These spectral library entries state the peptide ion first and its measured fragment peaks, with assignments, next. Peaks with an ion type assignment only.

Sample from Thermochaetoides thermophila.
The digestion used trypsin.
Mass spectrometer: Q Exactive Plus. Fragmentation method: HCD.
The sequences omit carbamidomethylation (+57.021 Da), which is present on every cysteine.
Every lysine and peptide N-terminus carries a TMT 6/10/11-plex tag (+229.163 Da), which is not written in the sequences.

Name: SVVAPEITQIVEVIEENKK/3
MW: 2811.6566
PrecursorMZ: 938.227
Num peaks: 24
230.1127 12 int. TQ
230.1696 79 tag ion
317.2005 15 b1
376.2747 47 y1
416.2710 27 b2
488.8125 12 y4++
515.3367 47 b3
586.3747 100 b4
659.4085 13 y7++
773.4659 18 y9++
812.4705 55 b6
847.5728 21 y3
925.5540 33 b7
944.5549 17 y12++
976.6193 24 y4
1026.5973 23 b8
1105.6571 51 y5
1114.1473 52 y15++
1149.6768 16 y16++
1154.6663 21 b9
1218.7478 37 y6
1317.8173 23 y7
1446.8556 31 y8
1545.9198 26 y9
Est. probability: 0.99

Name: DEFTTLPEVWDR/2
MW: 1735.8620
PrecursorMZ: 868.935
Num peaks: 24
120.0805 14 imm. F
159.0911 15 imm. W
175.1185 100 y1
230.1696 99 tag ion
345.1959 47 b1
446.2435 19 a2
474.2382 45 b2
575.2922 38 y4
621.3047 29 b3
722.3555 32 b4
784.3624 13 y6-NH3
801.3882 50 y6
805.3897 31 b5-H2O
823.4014 55 b5
859.9337 19 prec-H2O++
860.4299 24 prec-NH3++
908.4930 18 a6
918.4738 22 b6-H2O
936.4862 77 b6
1015.5173 23 y8
1116.5658 24 y9
1162.5768 30 b8
1263.6389 28 y10
1392.6758 25 y11
Est. probability: 0.99

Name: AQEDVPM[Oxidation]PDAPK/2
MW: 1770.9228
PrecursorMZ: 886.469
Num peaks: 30
230.1696 15 tag ion
273.2110 2 a1
301.2061 6 b1
376.2746 9 y1
429.2656 5 b2
473.3271 31 y2
530.3121 2 a3
544.3642 38 y3
558.3061 7 b3
672.3320 3 y10++
673.3339 58 b4
744.4078 12 a5
756.4431 18 y5
772.4026 42 b5
839.4739 1 y6-CH4SO
854.4678 100 prec-CH4SO++
869.4523 3 b6
877.4614 7 prec-H2O++
936.5334 26 y7-CH4SO
952.4911 6 b7-CH4SO
982.5204 2 y7-H2O
1000.5300 12 y7
1016.4874 4 b7
1035.6002 8 y8-CH4SO
1099.6013 4 y8
1150.6250 2 y9-CH4SO
1164.5707 19 b9-CH4SO
1228.5635 8 b9
1235.6071 6 b10-CH4SO
1299.5979 4 b10
Est. probability: 0.99

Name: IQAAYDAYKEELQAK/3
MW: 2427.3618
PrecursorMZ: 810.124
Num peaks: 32
136.0753 10 imm. Y
230.1696 100 tag ion
315.2584 25 a1
343.2531 46 b1
376.2747 43 y1
447.3118 38 y2
471.3117 33 b2
542.3483 17 b3
575.3701 21 y3
613.3853 22 b4
652.4022 12 y7++
688.4531 23 y4
733.9327 12 y8++
741.9210 20 b9++
769.4519 91 y9++
804.1247 14 prec-H2O+++
804.4547 24 prec-NH3+++
806.4423 26 b10++
817.4974 21 y5
826.9633 11 y10++
870.9627 32 b11++
891.4755 61 b6
908.4968 15 y11++
927.5080 19 b12++
944.0165 16 y12++
946.5433 21 y6
962.5131 12 b7
979.5359 23 y13++
1027.0564 11 b14++
1034.5573 7 y14-H2O++
1035.0526 19 y14-NH3++
1043.5631 41 y14++
Est. probability: 0.99